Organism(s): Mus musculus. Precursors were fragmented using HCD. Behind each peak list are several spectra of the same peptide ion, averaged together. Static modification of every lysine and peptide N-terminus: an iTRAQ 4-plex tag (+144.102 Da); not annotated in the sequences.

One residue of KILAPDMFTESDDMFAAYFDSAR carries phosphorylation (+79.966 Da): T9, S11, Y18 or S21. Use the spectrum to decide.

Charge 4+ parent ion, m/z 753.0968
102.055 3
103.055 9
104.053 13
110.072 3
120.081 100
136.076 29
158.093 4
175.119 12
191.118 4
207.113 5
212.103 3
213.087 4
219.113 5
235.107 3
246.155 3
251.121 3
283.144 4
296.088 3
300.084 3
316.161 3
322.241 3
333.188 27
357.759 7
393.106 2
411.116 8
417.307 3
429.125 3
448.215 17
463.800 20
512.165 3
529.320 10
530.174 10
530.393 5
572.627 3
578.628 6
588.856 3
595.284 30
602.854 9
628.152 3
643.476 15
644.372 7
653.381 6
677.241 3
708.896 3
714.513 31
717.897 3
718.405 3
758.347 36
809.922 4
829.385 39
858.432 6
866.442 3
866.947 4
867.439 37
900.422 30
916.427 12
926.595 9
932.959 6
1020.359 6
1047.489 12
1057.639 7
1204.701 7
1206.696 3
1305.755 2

The modified site is S11, giving KILAPDMFTES(+79.97)DDMFAAYFDSAR. The evidence from b9++ at 653.381, b10++ at 717.897 and b9 at 1305.755 fits S11 and not T9. Placement on S11 fits y6 at 758.347, y7 at 829.385 and y8 at 900.422; placement on Y18 does not. Take y5 at 595.284, y6 at 758.347 and y7 at 829.385: this evidence fits S11 and not S21.

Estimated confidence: fairly high, 90%
Could also be: KILAPDMFT(+79.97)ESDDMFAAYFDSAR - very low, 5%
Peak annotations, taking the likeliest candidate: 102.055 imm(E), 104.053 imm(M), 120.081 imm(F), 136.076 imm(Y), 158.093 y1-NH3, 175.119 y1, 191.118 internal FA-CO, 207.113 internal AY-CO, 213.087 internal PD, 219.113 internal FA, 235.107 internal AY, 246.155 y2, 316.161 y3-NH3, 322.241 b3++, 333.188 y3, 357.759 b4++, 417.307 b1, 448.215 y4, 463.800 b6++, 529.320 b7++, 530.393 b2, 595.284 y5, 602.854 b8++, 643.476 b3, 644.372 b9-H2O++, 653.381 b9++, 708.896 b10-H2O++, 714.513 b4, 717.897 b10++, 718.405 b10++ 13C, 758.347 y6, 809.922 b12-H3PO4++, 829.385 y7, 867.439 b13-H3PO4++, 900.422 y8, 916.427 b13++, 926.595 b6, 932.959 b14-H3PO4++, 1047.489 y9, 1057.639 b7, 1204.701 b8, 1305.755 b9